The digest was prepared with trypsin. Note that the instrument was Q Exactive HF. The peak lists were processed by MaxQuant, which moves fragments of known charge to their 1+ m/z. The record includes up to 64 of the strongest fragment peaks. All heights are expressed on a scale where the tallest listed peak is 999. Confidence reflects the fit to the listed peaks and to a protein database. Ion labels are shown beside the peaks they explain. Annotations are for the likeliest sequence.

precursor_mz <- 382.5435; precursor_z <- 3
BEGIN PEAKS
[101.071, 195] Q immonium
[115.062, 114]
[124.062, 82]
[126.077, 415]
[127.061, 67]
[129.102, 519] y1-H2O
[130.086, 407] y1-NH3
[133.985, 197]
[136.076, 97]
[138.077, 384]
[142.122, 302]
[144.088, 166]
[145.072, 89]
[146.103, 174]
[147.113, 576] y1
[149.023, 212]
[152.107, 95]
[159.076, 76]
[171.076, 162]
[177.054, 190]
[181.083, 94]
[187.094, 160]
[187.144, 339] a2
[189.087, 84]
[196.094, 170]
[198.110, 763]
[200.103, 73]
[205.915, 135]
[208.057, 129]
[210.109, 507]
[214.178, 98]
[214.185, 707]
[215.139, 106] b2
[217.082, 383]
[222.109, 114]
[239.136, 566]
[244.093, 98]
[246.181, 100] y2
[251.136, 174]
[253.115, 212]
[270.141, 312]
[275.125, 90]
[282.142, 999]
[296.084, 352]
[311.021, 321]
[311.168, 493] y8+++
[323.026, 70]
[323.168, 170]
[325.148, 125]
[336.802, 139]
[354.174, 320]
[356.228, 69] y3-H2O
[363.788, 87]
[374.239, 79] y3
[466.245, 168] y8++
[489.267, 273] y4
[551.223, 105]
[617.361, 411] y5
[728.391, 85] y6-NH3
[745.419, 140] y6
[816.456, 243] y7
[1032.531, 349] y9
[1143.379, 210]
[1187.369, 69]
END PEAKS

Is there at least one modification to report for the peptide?
No modifications to list.

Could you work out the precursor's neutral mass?
In daltons, 1144.609, from (m/z − 1.00728) × 3.

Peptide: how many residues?
Its length is 10 residues.

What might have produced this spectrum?
LTDAQKDQVK (99%)